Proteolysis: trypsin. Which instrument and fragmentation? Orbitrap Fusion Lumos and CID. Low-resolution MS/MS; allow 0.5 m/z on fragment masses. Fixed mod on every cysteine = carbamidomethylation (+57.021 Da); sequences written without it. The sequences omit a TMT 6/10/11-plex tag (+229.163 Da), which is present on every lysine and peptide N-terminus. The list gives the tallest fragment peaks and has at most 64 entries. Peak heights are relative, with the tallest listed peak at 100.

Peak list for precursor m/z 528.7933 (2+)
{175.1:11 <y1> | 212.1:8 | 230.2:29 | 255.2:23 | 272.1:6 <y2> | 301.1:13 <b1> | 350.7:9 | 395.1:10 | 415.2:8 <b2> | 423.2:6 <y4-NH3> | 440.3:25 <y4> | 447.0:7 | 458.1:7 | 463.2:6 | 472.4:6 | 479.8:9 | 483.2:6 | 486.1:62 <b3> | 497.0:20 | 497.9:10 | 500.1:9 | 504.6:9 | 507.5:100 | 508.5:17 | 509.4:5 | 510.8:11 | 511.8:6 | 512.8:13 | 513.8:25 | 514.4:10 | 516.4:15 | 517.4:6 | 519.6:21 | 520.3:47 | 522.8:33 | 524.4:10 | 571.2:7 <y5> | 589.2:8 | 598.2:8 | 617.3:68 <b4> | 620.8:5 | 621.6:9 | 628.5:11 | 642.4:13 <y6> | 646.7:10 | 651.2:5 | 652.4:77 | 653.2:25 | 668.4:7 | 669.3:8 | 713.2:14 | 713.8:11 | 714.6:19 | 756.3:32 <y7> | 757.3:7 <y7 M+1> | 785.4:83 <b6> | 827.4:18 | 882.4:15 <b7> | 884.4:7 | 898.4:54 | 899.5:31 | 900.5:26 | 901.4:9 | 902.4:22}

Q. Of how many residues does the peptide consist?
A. 8 residues.

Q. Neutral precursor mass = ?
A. The value is 1055.572 Da, the product of (m/z − 1.00728) and 2.

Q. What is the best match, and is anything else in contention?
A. ANAMPAPR - 99%

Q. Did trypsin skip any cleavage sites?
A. Zero.

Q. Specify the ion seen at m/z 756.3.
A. m/z 756.3, ion y7, the last 7 residues (NAMPAPR), charge 1+.